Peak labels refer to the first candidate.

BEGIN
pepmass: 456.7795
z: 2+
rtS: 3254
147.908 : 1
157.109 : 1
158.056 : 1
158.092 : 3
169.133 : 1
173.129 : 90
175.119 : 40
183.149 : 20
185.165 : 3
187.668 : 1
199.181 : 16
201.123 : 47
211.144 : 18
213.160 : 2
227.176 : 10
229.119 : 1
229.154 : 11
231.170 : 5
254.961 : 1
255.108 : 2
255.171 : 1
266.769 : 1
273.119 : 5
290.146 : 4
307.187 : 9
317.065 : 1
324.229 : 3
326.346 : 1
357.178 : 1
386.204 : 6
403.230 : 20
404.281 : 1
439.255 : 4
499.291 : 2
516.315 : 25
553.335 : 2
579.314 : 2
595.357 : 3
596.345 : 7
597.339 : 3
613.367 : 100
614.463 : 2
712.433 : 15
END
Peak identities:
y1 175.12
y2 290.15
y3 403.23
y4 516.32
y5 613.37
y5++ 307.19
y6 712.43
b2 201.12
y1-H2O 157.11
y1-NH3 158.09
y2-NH3 273.12
y3-NH3 386.20
y4-NH3 499.29
y5-H2O 595.36
y5-NH3 596.35
a2 173.13
int PL-CO 183.15
int LV-CO 185.17
int LL-CO 199.18
int PL 211.14
int LV 213.16
int LL 227.18
int LD 229.12
int PLL 324.23
int PLLD 439.26
Top hit: SLVPLLDR
Reliability: firm
PTMs: none
Formula: C41H73N11O12
Monoisotopic mass: 911.5440 Da
Precursor mass error: +0.5 ppm
Explained intensity: 92%
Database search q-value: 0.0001
Protein: 10 kDa heat shock protein, mitochondrial (MMYC01_200916, A0A175WF15)
Protein positions: 25-32
Organism: Madurella mycetomatis

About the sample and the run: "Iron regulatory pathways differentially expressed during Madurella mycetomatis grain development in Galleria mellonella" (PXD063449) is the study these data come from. Sampled organism(s): Madurella mycetomatis. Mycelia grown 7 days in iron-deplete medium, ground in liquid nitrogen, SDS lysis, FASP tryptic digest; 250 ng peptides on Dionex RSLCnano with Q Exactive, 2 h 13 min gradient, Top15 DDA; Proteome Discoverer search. Conditions of this sample: strain: MM55; material: mycelia; treatment: iron limitation; time: 7 days; medium: iron-deplete yeast nitrogen base with glucose and glutamine, pH 6.5; extract: SDS lysate, FASP tryptic digest. Enzyme used for proteolysis: trypsin. Spectra were recorded on Q Exactive using HCD fragmentation.